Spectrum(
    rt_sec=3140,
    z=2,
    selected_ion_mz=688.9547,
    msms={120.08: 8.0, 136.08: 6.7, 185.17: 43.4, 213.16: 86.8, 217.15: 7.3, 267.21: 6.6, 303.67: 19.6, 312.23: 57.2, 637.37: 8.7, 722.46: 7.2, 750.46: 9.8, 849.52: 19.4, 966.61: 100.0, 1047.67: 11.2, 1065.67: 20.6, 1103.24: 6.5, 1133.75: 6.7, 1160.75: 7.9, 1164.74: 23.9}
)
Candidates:
#1 IVVVPGRLVNIVV 0.90
Modified residues: none; Formula: C65H117N17O15; Calculated mass: 1375.8915 Da; Explained intensity: 80%; Observed mass: 1375.895 Da; Residues whose order the peaks leave open: I1-V2, P5-N10
Ion assignments: a2 (185.17) | b2 (213.16) | y2 (217.15) | b3 (312.23) | internal-PGRLVN (637.37) | y9 (966.61) | b10 (1047.67) | y10 (1065.67) | b11 (1160.75) | y11 (1164.74)

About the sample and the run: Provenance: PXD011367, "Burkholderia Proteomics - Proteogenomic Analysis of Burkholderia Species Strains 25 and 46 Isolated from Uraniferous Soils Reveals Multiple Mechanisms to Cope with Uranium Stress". Sampled organism(s): Burkholderia sp. H5.7(2011). Digestion protease: trypsin. Source instrument: Q Exactive.